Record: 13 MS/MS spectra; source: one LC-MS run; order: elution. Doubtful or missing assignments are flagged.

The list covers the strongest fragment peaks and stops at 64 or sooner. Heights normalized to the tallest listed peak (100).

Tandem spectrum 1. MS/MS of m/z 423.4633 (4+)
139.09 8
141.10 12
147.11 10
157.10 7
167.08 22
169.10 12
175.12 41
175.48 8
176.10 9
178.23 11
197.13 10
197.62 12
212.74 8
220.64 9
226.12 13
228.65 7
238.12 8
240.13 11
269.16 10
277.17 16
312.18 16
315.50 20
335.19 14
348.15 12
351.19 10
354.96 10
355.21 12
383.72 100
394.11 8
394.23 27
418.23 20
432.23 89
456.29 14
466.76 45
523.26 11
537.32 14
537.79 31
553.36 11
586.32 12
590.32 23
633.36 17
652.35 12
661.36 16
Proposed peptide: RHGAPAAPS[Phospho]PPPRGSR 99%
Elemental formula: C68H112N27O22P | Theoretical neutral mass: 1689.8213 Da | Source protein: TBC1 domain family member 10B (Tbc1d10b, Q8BHL3) | Location: 14-29 | Observed mass: 1689.824 Da
Labelled peaks: internal AP-CO (141.10), internal AP (169.10), y_1 (175.12), b_3 2+ (176.10), internal GAP (226.12), internal APA (240.13), y_6 2+ (335.19), b_3 (351.19), y_7 2+ (383.72), y_8-H3PO4 2+ (418.23), y_9-H3PO4 2+ (466.76), y_11-H3PO4 2+ (537.79), y_12-H3PO4 2+ (586.32), b_6 (590.32), a_7 (633.36), y_6-NH3 (652.35), b_7 (661.36)

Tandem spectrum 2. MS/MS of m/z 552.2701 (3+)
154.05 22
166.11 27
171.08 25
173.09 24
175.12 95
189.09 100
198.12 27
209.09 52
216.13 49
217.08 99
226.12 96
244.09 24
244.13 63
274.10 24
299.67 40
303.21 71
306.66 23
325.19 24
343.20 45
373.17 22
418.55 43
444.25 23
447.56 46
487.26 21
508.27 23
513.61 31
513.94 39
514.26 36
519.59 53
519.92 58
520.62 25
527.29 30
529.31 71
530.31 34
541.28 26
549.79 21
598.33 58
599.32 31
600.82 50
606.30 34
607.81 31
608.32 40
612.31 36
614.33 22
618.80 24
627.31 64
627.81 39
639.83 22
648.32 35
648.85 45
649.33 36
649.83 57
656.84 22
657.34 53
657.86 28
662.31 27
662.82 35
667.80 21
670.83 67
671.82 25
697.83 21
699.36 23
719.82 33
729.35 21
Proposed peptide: [Acetyl]-SSKVATGS[Phospho]DIGQARR 20%; else [Acetyl]-SSKVAT[Phospho]GSDIGQARR 5%
Observed mass: 1653.788 Da
Labelled peaks (first sequence): y_2 2+ (166.11), b_3 2+ (173.09), y_1 (175.12), a_2 (189.09), b_2 (217.08), b_4 (444.25), b_6-H2O (598.33)

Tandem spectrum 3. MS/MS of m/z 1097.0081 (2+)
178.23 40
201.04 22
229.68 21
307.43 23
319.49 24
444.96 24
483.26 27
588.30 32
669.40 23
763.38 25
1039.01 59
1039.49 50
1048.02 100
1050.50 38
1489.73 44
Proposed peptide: KEDSKTS[Phospho]TSVTSVNQASTSR 20%; else KEDSKT[Phospho]STSVTSVNQASTSR 15%; else KEDSKTSTS[Phospho]VTSVNQASTSR 10%; else KEDSKTST[Phospho]SVTSVNQASTSR 5%
Observed mass: 2192.002 Da
Labelled peaks (first sequence): b_5 (588.30), y_7 (763.38), precursor-H3PO4 2+ (1048.02), y_10 (1050.50)

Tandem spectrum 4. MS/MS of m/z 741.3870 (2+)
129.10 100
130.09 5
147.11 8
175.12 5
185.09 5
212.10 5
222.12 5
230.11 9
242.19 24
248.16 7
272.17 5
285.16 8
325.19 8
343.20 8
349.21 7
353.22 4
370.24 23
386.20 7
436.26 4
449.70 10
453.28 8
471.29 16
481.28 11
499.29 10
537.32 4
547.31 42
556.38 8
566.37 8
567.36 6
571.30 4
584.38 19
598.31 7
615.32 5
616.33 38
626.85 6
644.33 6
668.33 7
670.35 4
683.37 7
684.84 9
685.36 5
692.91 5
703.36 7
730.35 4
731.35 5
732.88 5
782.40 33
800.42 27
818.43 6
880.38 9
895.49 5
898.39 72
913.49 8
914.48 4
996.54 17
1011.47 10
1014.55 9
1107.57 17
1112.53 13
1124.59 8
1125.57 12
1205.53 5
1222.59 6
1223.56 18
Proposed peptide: IKQTLPSS[Phospho]PTTTK 90%; else IKQTLPS[Phospho]SPTTTK 5%
Elemental formula: C61H109N16O24P | Theoretical neutral mass: 1480.7538 Da | Source protein: RNA-binding protein Nova-1 (Nova1, Q9JKN6) | Location: 147-159 | Observed mass: 1480.759 Da
Labelled peaks (first sequence): y_1-H2O (129.10), y_1-NH3 (130.09), y_1 (147.11), internal PS (185.09), internal QT-H2O (212.10), internal QT (230.11), b_2 (242.19), y_2 (248.16), internal QTL-H2O (325.19), internal QTL (343.20), y_3 (349.21), b_3-NH3 (353.22), b_3 (370.24), y_8 2+ (449.70), b_4-H2O (453.28), b_4 (471.29), y_5 (547.31), a_5 (556.38), b_5-H2O (566.37), b_5 (584.38), y_6-H3PO4 (616.33), b_12 2+ (668.33), y_12 2+ (684.84), y_7-H3PO4 (703.36), precursor-NH3 2+ (732.88), y_8-H3PO4 (800.42), y_8-H2O (880.38), y_8 (898.39), y_9-H3PO4 (913.49), y_9 (1011.47), y_10-H3PO4 (1014.55), y_10 (1112.53), y_11-H2O (1222.59), y_11-NH3 (1223.56)

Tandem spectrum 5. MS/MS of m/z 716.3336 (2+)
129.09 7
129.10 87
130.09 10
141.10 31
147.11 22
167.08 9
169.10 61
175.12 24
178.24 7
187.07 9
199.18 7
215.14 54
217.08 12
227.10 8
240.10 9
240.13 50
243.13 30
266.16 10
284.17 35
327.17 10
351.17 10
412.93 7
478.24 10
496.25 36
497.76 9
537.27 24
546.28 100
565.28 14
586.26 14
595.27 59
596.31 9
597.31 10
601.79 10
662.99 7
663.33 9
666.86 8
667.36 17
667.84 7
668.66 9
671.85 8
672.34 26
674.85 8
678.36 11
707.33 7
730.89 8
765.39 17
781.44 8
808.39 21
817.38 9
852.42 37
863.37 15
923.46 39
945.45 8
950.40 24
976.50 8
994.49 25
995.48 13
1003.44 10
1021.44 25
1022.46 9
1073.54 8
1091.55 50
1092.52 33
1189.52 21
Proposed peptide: LEPAASSLS[Phospho]PDHK 99%
Elemental formula: C58H95N16O24P | Theoretical neutral mass: 1430.6443 Da | Source protein: PALM2-AKAP2 fusion protein (Pakap, O54931) | Location: 183-195 | Observed mass: 1430.653 Da
Labelled peaks: y_1-H2O (129.10), y_1-NH3 (130.09), internal PA-CO (141.10), y_1 (147.11), internal PA (169.10), a_2 (215.14), internal EP (227.10), internal PAA (240.13), b_2 (243.13), y_2-H2O (266.16), y_2 (284.17), internal PAAS (327.17), y_4-H2O (478.24), y_4 (496.25), y_10-H3PO4 2+ (497.76), y_11-H3PO4 2+ (546.28), y_5-H3PO4 (565.28), y_11-H2O 2+ (586.26), y_11 2+ (595.27), y_6-H3PO4 (678.36), precursor-H2O 2+ (707.33), y_7-H3PO4 (765.39), y_8-H3PO4 (852.42), y_7 (863.37), y_9-H3PO4 (923.46), y_8 (950.40), y_10-H3PO4 (994.49), y_9 (1021.44), y_11-H3PO4 (1091.55), y_11 (1189.52)

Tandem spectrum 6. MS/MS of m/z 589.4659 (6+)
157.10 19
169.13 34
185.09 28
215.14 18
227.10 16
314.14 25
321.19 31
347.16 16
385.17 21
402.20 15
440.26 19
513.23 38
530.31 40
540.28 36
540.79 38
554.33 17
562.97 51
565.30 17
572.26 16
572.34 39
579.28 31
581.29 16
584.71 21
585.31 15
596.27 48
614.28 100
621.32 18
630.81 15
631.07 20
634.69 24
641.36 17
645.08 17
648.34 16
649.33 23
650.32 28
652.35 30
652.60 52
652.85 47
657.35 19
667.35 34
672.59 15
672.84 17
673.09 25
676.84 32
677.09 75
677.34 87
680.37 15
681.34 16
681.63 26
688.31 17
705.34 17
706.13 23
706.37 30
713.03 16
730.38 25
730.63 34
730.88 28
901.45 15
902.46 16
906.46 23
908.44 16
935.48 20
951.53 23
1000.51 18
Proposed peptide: no confident match
Observed mass: 3530.752 Da

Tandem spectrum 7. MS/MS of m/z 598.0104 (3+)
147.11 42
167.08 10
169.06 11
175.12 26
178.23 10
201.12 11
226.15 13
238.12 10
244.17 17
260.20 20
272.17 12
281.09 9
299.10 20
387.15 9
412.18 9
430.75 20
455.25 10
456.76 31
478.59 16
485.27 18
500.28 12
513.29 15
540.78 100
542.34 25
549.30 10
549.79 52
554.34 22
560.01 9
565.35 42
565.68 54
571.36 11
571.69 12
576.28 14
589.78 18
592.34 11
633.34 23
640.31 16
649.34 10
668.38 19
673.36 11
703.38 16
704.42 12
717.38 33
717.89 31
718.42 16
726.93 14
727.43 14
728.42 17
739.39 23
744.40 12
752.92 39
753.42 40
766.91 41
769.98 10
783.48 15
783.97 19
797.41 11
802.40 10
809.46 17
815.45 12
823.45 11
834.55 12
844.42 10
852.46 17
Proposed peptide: RPQRPRS[Phospho]PPLPAVIK 90%
Elemental formula: C77H135N26O21P | Theoretical neutral mass: 1791.0033 Da | Source protein: ATPase MORC2A (Morc2a, Q69ZX6) | Location: 608-622 | Observed mass: 1791.009 Da
Labelled peaks: y_1 (147.11), y_2 (260.20), b_7-H3PO4 2+ (430.75), precursor-H3PO4 3+ (565.35), precursor-H3PO4 3+ 13C (565.68), precursor-NH3 3+ (592.34), b_10 2+ (633.34), b_11-NH3 2+ (673.36), b_12 2+ (717.38), b_13 2+ (766.91), y_14-H2O 2+ (809.46), b_14 2+ (823.45), y_8 (834.55)

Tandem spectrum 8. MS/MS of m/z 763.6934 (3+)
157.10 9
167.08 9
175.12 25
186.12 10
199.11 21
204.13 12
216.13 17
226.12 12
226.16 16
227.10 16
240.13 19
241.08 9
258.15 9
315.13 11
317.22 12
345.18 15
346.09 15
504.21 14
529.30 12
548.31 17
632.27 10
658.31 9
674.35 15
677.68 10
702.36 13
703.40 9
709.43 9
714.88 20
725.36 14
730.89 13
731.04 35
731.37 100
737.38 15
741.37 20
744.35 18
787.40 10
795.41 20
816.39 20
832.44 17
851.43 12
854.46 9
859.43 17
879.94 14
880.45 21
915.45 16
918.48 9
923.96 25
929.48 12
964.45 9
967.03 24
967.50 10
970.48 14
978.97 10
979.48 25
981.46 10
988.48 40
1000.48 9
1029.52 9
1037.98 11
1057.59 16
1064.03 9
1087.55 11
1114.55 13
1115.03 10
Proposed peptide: unknown
Observed mass: 2288.058 Da

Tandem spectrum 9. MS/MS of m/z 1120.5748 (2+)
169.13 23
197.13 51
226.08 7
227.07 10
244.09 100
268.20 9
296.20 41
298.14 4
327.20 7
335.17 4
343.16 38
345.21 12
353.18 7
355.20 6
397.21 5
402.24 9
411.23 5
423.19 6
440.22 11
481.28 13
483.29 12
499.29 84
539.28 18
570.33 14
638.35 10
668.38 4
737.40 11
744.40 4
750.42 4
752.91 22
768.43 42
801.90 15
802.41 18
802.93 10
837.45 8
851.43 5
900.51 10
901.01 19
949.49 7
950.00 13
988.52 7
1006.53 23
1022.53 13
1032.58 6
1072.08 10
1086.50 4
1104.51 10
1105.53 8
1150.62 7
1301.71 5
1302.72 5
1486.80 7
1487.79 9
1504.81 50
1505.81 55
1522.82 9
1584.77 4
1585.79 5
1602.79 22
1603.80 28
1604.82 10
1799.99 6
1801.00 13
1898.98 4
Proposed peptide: DQVPVVPGSLKGQS[Phospho]PTAPGPTK 99%
Elemental formula: C95H159N26O34P | Theoretical neutral mass: 2239.1250 Da | Source protein: Microtubule-associated protein 6 (Map6, Q7TSJ2) | Location: 619-640 | Observed mass: 2239.135 Da
Labelled peaks: internal VP-CO (169.13), internal VP (197.13), b_2-H2O (226.08), b_2-NH3 (227.07), b_2 (244.09), internal VPV (296.20), y_3-H2O (327.20), b_3 (343.16), y_3 (345.21), internal PGPT (353.18), internal PGSL (355.20), y_4 (402.24), b_4-NH3 (423.19), b_4 (440.22), y_5-H2O (481.28), internal PGSLK (483.29), y_5 (499.29), b_5 (539.28), y_6 (570.33), b_6 (638.35), y_8-H2O (750.42), y_16-H3PO4 2+ (752.91), y_8 (768.43), y_16 2+ (801.90), y_16 2+ 13C (802.41), y_9-H3PO4 (837.45), y_17 2+ (851.43), y_19-H3PO4 2+ (900.51), y_19-H3PO4 2+ 13C (901.01), y_19 2+ (949.49), y_19 2+ 13C (950.00), y_11-H3PO4 (1022.53), y_12-H3PO4 (1150.62), y_16-H3PO4 (1504.81), y_16-H3PO4 13C (1505.81), y_16-H2O (1584.77), y_16-H2O 13C (1585.79), y_16 (1602.79), y_16 13C (1603.80), y_19-H3PO4 (1799.99), y_19-H3PO4 13C (1801.00)

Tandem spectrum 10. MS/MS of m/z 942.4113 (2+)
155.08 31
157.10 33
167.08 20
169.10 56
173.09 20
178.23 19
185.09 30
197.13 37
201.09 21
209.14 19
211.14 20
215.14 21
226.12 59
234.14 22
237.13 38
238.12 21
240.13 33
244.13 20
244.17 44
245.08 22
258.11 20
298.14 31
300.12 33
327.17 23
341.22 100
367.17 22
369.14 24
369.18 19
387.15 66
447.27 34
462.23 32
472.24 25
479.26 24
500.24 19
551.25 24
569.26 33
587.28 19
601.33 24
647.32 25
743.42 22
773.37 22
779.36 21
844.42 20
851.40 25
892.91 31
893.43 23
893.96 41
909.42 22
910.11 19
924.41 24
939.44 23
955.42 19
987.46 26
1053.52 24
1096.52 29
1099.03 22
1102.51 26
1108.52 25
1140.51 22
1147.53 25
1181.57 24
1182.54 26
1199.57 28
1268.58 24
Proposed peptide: SPSDLSPES[Phospho]PVLSS[Phospho]PPK 60%; else SPSDLSPES[Phospho]PVLS[Phospho]SPPK 15%; else SPSDLSPESPVLS[Phospho]S[Phospho]PPK 10%
Observed mass: 1882.808 Da
Labelled peaks (first sequence): a_2 (157.10), b_2-H2O (167.08), b_2 (185.09), a_3 (244.13), y_2 (244.17), internal PSD (300.12), y_3 (341.22), b_4-H2O (369.14), b_4 (387.15), a_5 (472.24), b_5 (500.24), b_6-H2O (569.26), b_6 (587.28), precursor-H3PO4 2+ (893.43), y_10-H3PO4 (1102.51), y_11-H3PO4 (1199.57)

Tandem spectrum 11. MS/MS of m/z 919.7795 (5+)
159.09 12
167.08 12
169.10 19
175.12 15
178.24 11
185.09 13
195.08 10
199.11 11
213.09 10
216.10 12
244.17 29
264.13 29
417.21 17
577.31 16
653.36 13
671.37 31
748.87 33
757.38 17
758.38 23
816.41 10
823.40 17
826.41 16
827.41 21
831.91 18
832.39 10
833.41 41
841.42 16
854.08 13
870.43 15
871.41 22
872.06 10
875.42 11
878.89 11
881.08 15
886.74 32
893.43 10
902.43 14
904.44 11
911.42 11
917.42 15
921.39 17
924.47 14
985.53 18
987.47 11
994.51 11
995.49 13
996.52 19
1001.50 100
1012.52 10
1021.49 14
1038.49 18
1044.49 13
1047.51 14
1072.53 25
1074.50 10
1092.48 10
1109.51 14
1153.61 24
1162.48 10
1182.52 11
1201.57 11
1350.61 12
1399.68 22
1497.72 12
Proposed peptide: unidentified
Observed mass: 4593.861 Da

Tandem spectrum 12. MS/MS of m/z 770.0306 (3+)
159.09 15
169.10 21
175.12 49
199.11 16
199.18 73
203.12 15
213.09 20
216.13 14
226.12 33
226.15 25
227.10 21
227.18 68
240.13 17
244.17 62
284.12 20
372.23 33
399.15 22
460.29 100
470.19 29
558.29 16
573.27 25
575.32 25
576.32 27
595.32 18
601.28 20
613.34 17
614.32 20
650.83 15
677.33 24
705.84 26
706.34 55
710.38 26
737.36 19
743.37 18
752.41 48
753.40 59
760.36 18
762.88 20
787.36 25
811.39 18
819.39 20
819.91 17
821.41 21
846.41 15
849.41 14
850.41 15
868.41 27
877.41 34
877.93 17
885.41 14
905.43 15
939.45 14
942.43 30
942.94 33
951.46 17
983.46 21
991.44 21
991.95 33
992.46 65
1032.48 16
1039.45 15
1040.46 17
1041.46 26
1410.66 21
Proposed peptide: LLNSGGAM[Oxidation]EFTIC[Carbamidomethyl]KS[Phospho]DIVTR 30%; else LLNSGGAM[Oxidation]EFT[Phospho]IC[Carbamidomethyl]KSDIVTR 5%
Observed mass: 2307.070 Da
Labelled peaks (first sequence): y_1 (175.12), a_2 (199.18), b_2 (227.18), b_7-H2O (595.32), b_7 (613.34), precursor-H3PO4 3+ (737.36), b_8 (760.36), y_18-H3PO4 2+ (992.46), y_8-H2O (1040.46), y_18 2+ (1041.46), b_13 (1410.66)

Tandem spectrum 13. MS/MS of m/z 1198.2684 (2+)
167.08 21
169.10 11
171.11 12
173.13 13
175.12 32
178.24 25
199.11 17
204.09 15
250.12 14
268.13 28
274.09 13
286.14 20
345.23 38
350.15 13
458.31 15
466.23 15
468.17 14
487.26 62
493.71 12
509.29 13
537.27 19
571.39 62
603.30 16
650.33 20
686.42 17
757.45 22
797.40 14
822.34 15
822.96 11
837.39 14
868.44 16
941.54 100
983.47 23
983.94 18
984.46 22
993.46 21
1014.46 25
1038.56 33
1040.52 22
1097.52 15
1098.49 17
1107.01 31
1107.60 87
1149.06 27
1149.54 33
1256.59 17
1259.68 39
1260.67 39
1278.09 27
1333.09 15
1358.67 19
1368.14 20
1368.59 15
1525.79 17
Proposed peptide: no reliable match
Observed mass: 2394.522 Da

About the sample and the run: The sample analysed here came from Mus musculus. Conditions of this sample: strain: C57; material: sensorimotor cortex homogenate; treatment: monomeric alpha-synuclein (control); time: 3 months post-injection; extract: phosphopeptide enrichment (PolyMAC). The protease here was trypsin. Acquired on Orbitrap Fusion Lumos with HCD.